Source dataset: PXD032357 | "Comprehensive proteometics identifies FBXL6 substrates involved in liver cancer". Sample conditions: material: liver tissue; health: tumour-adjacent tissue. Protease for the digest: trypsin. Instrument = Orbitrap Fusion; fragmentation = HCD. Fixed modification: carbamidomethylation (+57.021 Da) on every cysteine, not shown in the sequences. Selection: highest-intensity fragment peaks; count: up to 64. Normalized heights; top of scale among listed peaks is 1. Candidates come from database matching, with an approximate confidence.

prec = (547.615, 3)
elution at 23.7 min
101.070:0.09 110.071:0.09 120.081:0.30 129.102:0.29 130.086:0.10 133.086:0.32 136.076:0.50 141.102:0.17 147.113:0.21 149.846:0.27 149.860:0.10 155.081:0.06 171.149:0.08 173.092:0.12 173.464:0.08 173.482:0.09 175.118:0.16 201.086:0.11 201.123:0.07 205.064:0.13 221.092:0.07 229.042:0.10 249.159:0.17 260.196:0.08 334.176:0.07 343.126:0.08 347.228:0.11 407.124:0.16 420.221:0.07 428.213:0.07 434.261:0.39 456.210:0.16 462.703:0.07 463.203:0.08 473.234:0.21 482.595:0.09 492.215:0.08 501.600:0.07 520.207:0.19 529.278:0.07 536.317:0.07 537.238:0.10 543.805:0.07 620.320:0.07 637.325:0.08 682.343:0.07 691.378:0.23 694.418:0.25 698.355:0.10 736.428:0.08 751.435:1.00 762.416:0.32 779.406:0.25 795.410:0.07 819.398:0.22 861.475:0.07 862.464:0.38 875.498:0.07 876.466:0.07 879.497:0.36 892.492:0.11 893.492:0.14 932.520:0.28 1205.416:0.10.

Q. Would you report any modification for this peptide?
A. Yes, modified as follows: oxidation on M1 and a diglycine remnant of ubiquitin on K6.

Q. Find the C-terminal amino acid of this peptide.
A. It is lysine (K).

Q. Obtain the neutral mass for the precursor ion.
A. With 1.00728 as the proton mass, (m/z − 1.00728) × 3 = 1639.823 Da.

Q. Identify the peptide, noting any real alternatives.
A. M[Oxidation]GSDLK[GG]QGFISSLK 0.99

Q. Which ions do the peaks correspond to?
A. 101.070 (immonium Q); 120.081 (immonium F); 129.102 (y1-H2O); 130.086 (y1-NH3); 147.113 (y1); 205.064 (b2); 260.196 (y2); 343.126 (b4-CH4SO); 347.228 (y3); 407.124 (b4); 434.261 (y4); 456.210 (b5-CH4SO); 492.215 (a5); 520.207 (b5); 694.418 (y6); 751.435 (y7); 861.475 (y8-H2O); 862.464 (y8-NH3); 879.497 (y8)

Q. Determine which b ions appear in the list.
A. b2, b4 and b5.